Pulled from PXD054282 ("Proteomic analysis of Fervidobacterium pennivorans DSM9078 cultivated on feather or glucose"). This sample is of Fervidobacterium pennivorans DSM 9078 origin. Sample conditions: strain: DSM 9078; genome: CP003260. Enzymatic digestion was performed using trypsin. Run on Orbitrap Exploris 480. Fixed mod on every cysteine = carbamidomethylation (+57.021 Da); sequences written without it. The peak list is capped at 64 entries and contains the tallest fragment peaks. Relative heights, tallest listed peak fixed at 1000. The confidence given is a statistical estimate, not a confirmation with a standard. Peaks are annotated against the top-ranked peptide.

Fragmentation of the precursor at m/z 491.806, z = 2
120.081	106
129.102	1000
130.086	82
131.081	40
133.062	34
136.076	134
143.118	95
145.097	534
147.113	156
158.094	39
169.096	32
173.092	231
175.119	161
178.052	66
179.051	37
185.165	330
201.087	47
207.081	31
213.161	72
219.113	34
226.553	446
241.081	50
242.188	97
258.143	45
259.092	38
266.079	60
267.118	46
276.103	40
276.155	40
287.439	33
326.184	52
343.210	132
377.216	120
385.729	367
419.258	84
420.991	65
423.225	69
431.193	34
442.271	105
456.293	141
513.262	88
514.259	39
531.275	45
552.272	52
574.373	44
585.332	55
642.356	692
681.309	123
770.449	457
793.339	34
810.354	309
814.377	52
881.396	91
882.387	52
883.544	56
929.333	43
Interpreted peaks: 175.119 (y1) | 343.210 (y3) | 456.293 (y4) | 585.332 (y5) | 642.356 (y6) | 770.449 (y7) | 385.729 (y7²⁺) | 883.544 (y8) | 442.271 (y8²⁺) | 213.161 (b2) | 158.094 (y1-NH3) | 326.184 (y3-NH3) | 377.216 (y7-NH3²⁺) | 185.165 (a2)
Ranked matches:
- VLKGEIPAR (99%)
PTMs: none | Molecular formula: C44H79N13O12 | Monoisotopic mass: 981.5971 Da | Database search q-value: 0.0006 | From protein: Amidohydrolase, imidazolonepropionase (Ferpe_0662, H9UB97) | Residues: 213-221 | Organism: Fervidobacterium pennivorans | Precursor neutral mass: 981.597 Da | Peptide ends: one end was not made by the enzyme | Residues whose order the peaks leave open: P7-A8